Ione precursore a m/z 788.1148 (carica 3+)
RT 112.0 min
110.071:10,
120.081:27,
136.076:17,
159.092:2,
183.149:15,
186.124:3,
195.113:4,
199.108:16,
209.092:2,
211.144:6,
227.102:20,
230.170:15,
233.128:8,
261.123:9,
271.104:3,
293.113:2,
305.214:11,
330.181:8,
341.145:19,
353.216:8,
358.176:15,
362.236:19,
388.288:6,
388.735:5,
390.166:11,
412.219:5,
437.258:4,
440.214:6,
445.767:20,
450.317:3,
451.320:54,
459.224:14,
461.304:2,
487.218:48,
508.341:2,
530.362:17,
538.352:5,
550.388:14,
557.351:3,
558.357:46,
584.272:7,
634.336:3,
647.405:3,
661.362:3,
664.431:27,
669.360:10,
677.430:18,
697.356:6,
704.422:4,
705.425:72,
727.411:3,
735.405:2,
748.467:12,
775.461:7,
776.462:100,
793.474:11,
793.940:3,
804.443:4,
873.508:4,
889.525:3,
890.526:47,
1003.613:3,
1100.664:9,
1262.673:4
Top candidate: [+304.2071]-GPVFAPPYEPLPENVK[+304.2071]
Confidence in the match: 0.99
Mods: a TMTpro tag on the N-terminus and a TMTpro tag on K16
Formula: C100[13C]14H174N20[15N]4O29
Theoretical neutral mass: 2361.3230 Da
Precursor mass error: -0.2 ppm
Matched intensity: 86%
Backbone bonds with an ion: 12 of 15
From protein: DNA topoisomerase 1 (TOP1, P11387)
Location: 224-239
Species: Homo sapiens
Fragment annotation: 451.32 y1, 550.39 y2, 664.43 y3, 793.47 y4, 890.53 y5, 445.77 y5(2+), 1003.61 y6, 1100.66 y7, 793.94 y11(2+), 362.24 b1, 558.36 b3, 705.43 b4, 776.46 b5, 873.51 b6, 1262.67 b9, 647.41 y3-NH3, 775.46 y4-H2O, 437.26 y5-NH3(2+), 530.36 a3, 677.43 a4, 748.47 a5, 183.15 int(PL-CO), 195.11 int(PP), 199.11 int(EP-CO), 209.09 int(EP-H2O), 211.14 int(PL), 227.10 int(EP), 233.13 int(PY-CO), 261.12 int(PY), 293.11 int(YE), 341.15 int(PEN), 358.18 int(PPY), 390.17 int(PYE), 440.21 int(PENV), 487.22 int(PPYE), 584.27 int(PPYEP), 697.36 int(PPYEPL), 120.08 Imm-F, 136.08 Imm-Y, 305.21 whole tag

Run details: Origin (species): Homo sapiens. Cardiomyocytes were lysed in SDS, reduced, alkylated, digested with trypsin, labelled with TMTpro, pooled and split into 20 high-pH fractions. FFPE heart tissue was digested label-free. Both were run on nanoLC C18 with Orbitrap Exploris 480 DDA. Peptides were produced with trypsin as the protease. Acquired on Orbitrap Exploris 480 with HCD.